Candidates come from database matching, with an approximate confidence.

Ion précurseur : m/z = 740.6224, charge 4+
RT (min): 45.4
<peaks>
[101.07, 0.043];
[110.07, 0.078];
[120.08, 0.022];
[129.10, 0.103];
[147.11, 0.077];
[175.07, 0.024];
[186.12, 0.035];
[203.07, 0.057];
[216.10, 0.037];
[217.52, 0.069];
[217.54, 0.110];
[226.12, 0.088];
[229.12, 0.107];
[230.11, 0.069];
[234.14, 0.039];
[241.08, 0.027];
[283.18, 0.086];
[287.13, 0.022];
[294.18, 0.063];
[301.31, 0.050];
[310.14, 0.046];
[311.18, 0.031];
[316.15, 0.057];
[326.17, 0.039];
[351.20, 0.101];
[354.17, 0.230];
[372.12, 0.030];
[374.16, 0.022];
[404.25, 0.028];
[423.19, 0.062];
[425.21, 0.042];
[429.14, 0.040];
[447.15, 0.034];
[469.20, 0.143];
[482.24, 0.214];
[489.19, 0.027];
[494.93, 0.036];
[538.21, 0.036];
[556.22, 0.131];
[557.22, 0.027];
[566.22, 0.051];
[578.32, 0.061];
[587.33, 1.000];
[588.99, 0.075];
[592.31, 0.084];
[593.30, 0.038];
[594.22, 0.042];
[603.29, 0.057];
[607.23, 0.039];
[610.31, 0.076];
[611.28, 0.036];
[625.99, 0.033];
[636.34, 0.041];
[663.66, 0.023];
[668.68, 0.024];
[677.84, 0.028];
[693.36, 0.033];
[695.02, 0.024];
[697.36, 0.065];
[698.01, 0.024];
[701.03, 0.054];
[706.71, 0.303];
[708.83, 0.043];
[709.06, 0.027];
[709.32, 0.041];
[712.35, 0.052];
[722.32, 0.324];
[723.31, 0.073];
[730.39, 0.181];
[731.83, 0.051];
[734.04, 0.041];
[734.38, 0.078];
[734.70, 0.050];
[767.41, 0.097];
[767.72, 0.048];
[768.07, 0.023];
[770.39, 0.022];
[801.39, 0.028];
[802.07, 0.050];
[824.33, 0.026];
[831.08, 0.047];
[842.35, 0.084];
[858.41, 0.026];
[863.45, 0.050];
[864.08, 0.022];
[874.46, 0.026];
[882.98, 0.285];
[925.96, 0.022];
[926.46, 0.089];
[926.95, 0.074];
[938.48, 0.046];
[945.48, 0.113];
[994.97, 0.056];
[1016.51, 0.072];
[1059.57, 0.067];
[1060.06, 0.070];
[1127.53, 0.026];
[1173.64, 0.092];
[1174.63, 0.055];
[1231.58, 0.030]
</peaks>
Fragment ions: Imm-Q = 101.07, Imm-H = 110.07, y1-H2O = 129.10, y1 = 147.11, int. SS = 175.07, int. GK = 186.12, int. DS = 203.07, int. SQ = 216.10, int. PQ = 226.12, int. LD = 229.12, y2 = 234.14, b2 = 241.08, int. PGK = 283.18, int. PPD = 310.14, int. PGR = 311.18, int. LDS = 316.15, a3 = 326.17, y4 = 404.25, b4 = 469.20, y14³⁺ = 494.93, b5-H2O = 538.21, b5 = 556.22, y11-H2O²⁺ = 578.32, y11²⁺ = 587.33, y17³⁺ = 588.99, int. PGKPPD = 592.31, y12-NH3²⁺ = 636.34, y13²⁺ = 693.36, y20³⁺ = 706.71, y21³⁺ = 730.39, y23³⁺ = 802.07, b8-H2O = 824.33, b8 = 842.35, y17-NH3²⁺ = 874.46, y17²⁺ = 882.98, y18-NH3²⁺ = 938.48, y20²⁺ = 1059.57, y11 = 1173.64
Rank 1: [-17.0265]-QELDSSQAPQQPGKPPDPGRPPQHGLSK (confidence 0.90)
Mods: cyclisation to pyroglutamate on the N-terminus | Molecular formula: C127H199N39O43 | Calculated mass: 2958.4584 Da | Explained intensity: 51% | Backbone bonds with an ion: 12 of 27 | Source protein: Protein piccolo (Pclo, Q9QYX7) | Residues whose order the peaks leave open: Q1-E2, L3-D4, S6-Q7, P9-Q11, P12-K14, P16-D17, P18-H24, G25-L26

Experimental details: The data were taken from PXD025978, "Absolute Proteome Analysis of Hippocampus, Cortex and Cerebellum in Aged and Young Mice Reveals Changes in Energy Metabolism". The sample material stems from Mus musculus. Conditions of this sample: strain: C57BL/10J; extract: SDS lysate, MED FASP LysC and trypsin digest. Peptides were generated by digestion with trypsin. Fragmentation by HCD; spectra measured on Q Exactive HF.